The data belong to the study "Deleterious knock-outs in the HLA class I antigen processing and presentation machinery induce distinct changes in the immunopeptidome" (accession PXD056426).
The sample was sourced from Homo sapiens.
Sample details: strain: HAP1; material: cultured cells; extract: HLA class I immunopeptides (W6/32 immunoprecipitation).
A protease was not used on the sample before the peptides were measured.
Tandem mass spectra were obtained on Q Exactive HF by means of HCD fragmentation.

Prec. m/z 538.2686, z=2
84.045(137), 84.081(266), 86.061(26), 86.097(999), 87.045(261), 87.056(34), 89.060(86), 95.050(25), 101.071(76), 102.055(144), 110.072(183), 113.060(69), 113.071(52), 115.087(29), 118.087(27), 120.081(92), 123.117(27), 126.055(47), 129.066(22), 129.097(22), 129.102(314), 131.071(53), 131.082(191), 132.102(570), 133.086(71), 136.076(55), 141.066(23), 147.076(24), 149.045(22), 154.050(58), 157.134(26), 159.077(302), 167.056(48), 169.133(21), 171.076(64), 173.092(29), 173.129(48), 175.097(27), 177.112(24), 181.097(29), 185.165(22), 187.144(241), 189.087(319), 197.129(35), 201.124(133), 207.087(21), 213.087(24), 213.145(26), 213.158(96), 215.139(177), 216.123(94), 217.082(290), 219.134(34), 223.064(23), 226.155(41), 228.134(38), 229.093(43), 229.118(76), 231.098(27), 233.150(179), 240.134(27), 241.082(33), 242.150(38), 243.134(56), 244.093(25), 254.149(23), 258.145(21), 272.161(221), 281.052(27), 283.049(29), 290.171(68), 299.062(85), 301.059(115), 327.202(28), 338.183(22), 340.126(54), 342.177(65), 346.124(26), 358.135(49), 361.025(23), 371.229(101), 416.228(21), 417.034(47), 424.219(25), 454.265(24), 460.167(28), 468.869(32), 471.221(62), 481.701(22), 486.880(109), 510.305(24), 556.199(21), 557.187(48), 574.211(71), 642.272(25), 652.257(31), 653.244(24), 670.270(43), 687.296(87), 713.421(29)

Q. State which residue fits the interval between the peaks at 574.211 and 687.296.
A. The gap equals 113.085 and corresponds to leucine or isoleucine (L/I), which has a residue mass of 113.084.

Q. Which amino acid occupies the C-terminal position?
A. Residue: leucine or isoleucine (L/I).

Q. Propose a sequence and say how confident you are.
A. SEENNLVGTL (confident)

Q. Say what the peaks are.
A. Imm-L/I (86.097), y1+ (132.102), a2+ (189.087), b2+ (217.082), y3-H2O+ (272.161), y2+ (233.150), y2-H2O+ (215.139), Imm-E (102.055), Imm-E-H2O (84.045), y4-H2O+ (371.229), b6+ (687.296), b5+ (574.211), y3+ (290.171), int(NNL) (342.177), int(ENNL) (471.221), int(ENN-H2O) (340.126), int(ENN) (358.135), b5-NH3+ (557.187), b6-NH3+ (670.270), Imm-N (87.056), b4+ (460.167), int(NLV) (327.202), int(VGT-H2O) (240.134), b3+ (346.124), b5-H2O+ (556.199), int(VGT) (258.145)